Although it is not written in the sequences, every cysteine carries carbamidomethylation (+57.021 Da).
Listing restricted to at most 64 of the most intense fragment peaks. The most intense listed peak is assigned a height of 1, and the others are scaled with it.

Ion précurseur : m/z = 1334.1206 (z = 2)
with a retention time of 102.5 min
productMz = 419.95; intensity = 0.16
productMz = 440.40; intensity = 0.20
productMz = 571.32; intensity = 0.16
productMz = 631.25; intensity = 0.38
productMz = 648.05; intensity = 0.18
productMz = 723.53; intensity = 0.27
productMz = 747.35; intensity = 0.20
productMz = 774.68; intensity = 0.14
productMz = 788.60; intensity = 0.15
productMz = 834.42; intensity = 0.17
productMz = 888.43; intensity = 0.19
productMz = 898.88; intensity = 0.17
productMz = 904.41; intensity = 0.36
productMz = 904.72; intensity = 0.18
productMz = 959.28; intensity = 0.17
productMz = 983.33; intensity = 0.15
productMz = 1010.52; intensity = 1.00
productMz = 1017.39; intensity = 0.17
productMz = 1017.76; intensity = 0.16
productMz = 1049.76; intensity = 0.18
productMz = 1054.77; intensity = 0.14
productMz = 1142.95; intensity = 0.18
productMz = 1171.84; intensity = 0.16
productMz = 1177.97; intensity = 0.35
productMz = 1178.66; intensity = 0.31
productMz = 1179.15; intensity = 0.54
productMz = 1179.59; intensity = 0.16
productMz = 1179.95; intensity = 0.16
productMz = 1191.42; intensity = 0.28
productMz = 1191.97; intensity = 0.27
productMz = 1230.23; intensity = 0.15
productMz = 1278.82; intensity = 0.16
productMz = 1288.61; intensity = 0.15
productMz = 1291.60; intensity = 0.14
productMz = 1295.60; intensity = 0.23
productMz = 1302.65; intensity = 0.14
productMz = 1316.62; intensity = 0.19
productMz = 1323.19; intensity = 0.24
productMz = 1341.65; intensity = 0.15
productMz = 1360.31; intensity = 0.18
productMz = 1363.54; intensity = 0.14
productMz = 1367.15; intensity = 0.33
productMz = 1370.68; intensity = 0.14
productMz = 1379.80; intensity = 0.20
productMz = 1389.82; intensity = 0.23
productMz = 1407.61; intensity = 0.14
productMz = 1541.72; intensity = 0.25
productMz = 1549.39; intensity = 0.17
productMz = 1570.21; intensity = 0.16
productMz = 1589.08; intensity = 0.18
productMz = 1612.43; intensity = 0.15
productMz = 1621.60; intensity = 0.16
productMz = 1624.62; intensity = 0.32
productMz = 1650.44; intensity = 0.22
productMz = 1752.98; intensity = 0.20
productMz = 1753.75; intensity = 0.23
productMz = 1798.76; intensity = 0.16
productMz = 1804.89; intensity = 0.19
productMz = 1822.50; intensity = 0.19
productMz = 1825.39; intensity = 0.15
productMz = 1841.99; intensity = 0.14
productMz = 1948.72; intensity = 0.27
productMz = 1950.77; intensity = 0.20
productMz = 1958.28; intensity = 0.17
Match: ENGYAIPAVNCVTSSSINACLEAAR (confidence 90%)
PTMs: only the fixed ones; Formula: C110H179N33O40S2; Theoretical neutral mass: 2666.2429 Da; Share of listed intensity explained: 23%; Cleavages seen: 7 of 24; Protein: fructose-bisphosphate aldolase (AB1Y20_009884, A0AB34K6M5); Organism: Prymnesium parvum; Order not fixed by the main ion series: E1-I6, P7-V9, N10-V12, N18-R25
Explained peaks:
mz,ion
1010.52,y19^2
631.25,b6-17
904.41,y8
1191.42,y11
1389.82,b13
1752.98,y16
1379.80,y13
1017.39,y9
1278.82,y12
1288.61,b12

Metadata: This sample is of Prymnesium parvum origin. Bottom-up label-free proteomics of the haptophyte alga Prymnesium parvum strain 12B1, aimed at finding tryptic peptides that confirm expression of the putative giant PKZILLA polyketide synthase proteins. One cell pellet was digested and injected three times as technical replicates. Sample conditions: strain: 12B1; material: lyophilized cell pellet; extract: tryptic peptides (urea/SDS lysate). The digestion used trypsin. The measurements used Orbitrap Fusion as the mass spectrometer and CID for fragmentation. Low-resolution MS/MS; allow 0.5 m/z on fragment masses.